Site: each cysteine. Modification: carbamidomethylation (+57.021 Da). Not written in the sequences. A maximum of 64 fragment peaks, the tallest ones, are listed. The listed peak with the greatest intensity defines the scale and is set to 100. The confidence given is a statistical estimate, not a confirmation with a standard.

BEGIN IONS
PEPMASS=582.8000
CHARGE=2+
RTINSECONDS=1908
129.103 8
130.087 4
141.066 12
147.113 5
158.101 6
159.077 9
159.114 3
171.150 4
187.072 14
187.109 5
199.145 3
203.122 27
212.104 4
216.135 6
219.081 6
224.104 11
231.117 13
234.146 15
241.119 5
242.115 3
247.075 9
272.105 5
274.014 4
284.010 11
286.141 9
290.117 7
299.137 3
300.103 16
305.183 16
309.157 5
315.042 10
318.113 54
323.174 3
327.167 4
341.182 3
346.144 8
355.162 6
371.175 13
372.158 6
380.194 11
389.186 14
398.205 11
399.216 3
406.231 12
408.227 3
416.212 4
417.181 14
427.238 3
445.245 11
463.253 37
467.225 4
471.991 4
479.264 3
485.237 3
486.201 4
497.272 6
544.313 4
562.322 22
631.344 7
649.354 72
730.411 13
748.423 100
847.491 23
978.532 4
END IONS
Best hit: ADMVVSVGTASK
P(correct): 99%
Mods: none | Molecular formula: C48H85N13O18S | Calculated mass: 1163.5856 Da | Precursor error: -0.2 ppm | From protein: Protein-arginine deiminase type-1 (PADI1, Q9ULC6) | Protein positions: 74-85 | Protein's organism: Homo sapiens | Order not fixed by the main ion series: A1-D2
Labelled peaks: y1-H2O (129.103) | y1-NH3 (130.087) | y1 (147.113) | a2 (159.077) | internal-VS-CO (159.114) | internal-VV-CO (171.150) | b2 (187.072) | internal-VS (187.109) | internal-VV (199.145) | internal-MV-CO (203.122) | y2-H2O (216.135) | internal-DM-CO (219.081) | internal-MV (231.117) | y2 (234.146) | internal-DM (247.075) | a3 (290.117) | b3-H2O (300.103) | y3 (305.183) | b3 (318.113) | internal-DMV (346.144) | a4 (389.186) | y4 (406.231) | b4 (417.181) | y5-H2O (445.245) | y5 (463.253) | y6-H2O (544.313) | y6 (562.322) | y7-H2O (631.344) | y7 (649.354) | y8-H2O (730.411) | y8 (748.423) | y9 (847.491) | y10 (978.532)

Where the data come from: Species sampled: Homo sapiens. Frag. method: HCD.